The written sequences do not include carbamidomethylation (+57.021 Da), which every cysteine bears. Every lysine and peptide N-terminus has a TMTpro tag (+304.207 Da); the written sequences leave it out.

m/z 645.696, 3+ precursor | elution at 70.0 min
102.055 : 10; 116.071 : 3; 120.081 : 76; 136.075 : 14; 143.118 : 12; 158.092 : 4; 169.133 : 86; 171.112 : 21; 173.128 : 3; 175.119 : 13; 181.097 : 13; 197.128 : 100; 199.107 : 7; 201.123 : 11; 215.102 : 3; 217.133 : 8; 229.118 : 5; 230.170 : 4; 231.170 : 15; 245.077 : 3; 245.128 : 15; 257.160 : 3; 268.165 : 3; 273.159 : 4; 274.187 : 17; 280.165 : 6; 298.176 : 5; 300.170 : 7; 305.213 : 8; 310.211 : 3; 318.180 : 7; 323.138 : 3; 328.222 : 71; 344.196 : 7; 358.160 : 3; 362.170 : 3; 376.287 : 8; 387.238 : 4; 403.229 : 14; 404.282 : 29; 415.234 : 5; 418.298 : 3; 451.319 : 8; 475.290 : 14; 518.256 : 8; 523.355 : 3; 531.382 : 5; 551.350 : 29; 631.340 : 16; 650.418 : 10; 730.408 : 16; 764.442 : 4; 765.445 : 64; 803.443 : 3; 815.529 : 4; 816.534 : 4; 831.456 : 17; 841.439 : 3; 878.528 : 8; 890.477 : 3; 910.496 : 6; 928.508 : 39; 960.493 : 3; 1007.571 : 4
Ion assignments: 175.119 y_1, 274.187 y_2, 403.229 y_3, 518.256 y_4, 631.340 y_5, 730.408 y_6, 831.456 y_7, 928.508 y_8, 404.282 b_1, 551.350 b_2, 650.418 b_3, 765.445 b_4, 878.528 b_5, 1007.571 b_6, 158.092 y_1-NH3, 257.160 y_2-NH3, 910.496 y_8-H2O, 376.287 a_1, 523.355 a_2, 171.112 internal PT-CO, 173.128 internal TV-CO, 181.097 internal PT-H2O, 199.107 internal PT, 201.123 internal TV, 215.102 internal VD, 229.118 internal DL, 245.077 internal DE, 280.165 internal PTV-H2O, 298.176 internal PTV, 358.160 internal DLE, 362.170 internal FVD, 102.055 immonium E, 120.081 immonium F, 305.213 tag ion
Call: VFVDLEPTVIDEVR (0.99)
Cleavages seen: 13 of 13
Neutral mass: 1934.066 Da
Specificity: one end was not made by the enzyme
Order taken from the database: none

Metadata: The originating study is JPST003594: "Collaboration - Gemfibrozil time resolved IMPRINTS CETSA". Biological source: Homo sapiens. The sample: strain: PC3; fraction: 7. The protein sample was treated with trypsin for digestion. Acquisition details: instrument Q Exactive, fragmentation HCD.